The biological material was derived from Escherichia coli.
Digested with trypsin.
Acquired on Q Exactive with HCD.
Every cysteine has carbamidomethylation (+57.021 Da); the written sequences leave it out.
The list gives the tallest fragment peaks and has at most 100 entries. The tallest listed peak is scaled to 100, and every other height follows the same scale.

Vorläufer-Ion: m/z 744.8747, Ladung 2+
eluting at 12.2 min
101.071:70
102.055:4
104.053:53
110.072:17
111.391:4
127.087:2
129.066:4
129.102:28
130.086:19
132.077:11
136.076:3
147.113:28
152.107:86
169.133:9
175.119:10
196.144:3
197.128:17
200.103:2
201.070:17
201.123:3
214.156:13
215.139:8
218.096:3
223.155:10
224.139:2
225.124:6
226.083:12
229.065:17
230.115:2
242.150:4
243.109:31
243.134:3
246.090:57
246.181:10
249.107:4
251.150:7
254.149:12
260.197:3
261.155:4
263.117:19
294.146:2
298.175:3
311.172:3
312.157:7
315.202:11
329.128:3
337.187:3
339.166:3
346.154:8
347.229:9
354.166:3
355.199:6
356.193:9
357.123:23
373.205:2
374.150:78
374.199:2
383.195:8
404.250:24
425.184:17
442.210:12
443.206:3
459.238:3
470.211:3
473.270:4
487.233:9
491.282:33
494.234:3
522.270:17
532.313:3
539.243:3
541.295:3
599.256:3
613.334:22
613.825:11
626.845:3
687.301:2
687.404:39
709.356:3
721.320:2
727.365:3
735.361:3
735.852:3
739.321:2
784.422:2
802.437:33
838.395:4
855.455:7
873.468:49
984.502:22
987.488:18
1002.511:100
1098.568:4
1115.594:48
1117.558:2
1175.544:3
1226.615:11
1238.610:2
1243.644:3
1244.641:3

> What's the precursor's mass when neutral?
M = (m/z − 1.00728) × 2 = 1487.735 Da.

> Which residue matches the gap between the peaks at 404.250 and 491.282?
The gap is 87.032, which matches serine (S), residue mass 87.032.

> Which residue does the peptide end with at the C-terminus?
K (lysine).

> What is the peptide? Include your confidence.
MNQIEADK[+68.0262]SGTVK (good)

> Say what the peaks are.
1002.511  y9
374.150  b3
101.071  Imm-Q
246.090  b2
104.053  Imm-M
873.468  y8
1115.594  y10
687.404  y6
491.282  y5
802.437  y7
243.109  int. NQ
129.102  y1-H2O
147.113  y1
404.250  y4
357.123  b3-NH3
984.502  y9-H2O
130.086  y1-NH3
229.065  b2-NH3
214.156  int. QI-CO
1226.615  y11-NH3
246.181  y2
356.193  int. NQI
347.229  y3
487.233  b4
215.139  int. IE-CO
383.195  int. ADK[+68.0262]
346.154  a3
855.455  y8-H2O
312.157  int. DK[+68.0262]
225.124  int. IE-H2O
1098.568  y10-NH3
473.270  y5-H2O
242.150  int. QI
102.055  Imm-E
243.134  int. IE
1244.641  y11 iso1
1243.644  y11
459.238  a4
201.123  int. TV
218.096  a2
470.211  b4-NH3
784.422  y7-H2O

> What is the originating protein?
Biotin carboxyl carrier protein of acetyl-CoA carboxylase (accB, P0ABE0), residues 124 to 136.

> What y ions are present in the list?
y1, y2, y3, y4, y5, y6, y7, y8, y9, y10 and y11.

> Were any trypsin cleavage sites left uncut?
Missed sites: 0.